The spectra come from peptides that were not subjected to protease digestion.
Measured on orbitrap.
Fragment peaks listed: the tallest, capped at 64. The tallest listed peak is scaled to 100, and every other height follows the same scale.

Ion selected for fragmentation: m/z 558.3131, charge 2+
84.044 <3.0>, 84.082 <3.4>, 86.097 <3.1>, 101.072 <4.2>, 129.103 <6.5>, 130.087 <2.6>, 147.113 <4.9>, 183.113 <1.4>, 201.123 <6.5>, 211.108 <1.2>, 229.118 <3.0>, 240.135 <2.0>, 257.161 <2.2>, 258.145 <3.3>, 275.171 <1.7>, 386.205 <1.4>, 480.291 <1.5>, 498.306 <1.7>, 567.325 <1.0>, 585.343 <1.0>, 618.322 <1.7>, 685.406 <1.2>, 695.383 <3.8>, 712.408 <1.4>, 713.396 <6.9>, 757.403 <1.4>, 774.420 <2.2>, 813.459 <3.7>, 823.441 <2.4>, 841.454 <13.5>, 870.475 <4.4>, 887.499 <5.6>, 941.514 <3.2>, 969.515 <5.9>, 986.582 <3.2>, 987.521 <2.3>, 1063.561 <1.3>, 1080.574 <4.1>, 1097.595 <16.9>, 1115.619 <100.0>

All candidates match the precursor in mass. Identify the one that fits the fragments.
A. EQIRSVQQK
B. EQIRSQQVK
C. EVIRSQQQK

C fits best.

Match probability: 0.99
Annotated peaks: 84.044 -> imm(E-H2O); 84.082 -> imm(K-NH3); 86.097 -> imm(L/I); 101.072 -> imm(Q); 129.103 -> y1-H2O; 130.087 -> y1-NH3; 147.113 -> y1; 201.123 -> a2; 211.108 -> b2-H2O; 229.118 -> b2; 257.161 -> y2-H2O; 258.145 -> y2-NH3; 275.171 -> y2; 386.205 -> y3-NH3; 480.291 -> b4-H2O; 498.306 -> b4; 567.325 -> b5-H2O; 585.343 -> b5; 618.322 -> y5; 685.406 -> a6; 695.383 -> b6-H2O; 713.396 -> b6; 757.403 -> y6-NH3; 774.420 -> y6; 813.459 -> a7; 823.441 -> b7-H2O; 841.454 -> b7; 870.475 -> y7-NH3; 887.499 -> y7; 941.514 -> a8; 969.515 -> b8; 986.582 -> y8; 1115.619 -> parent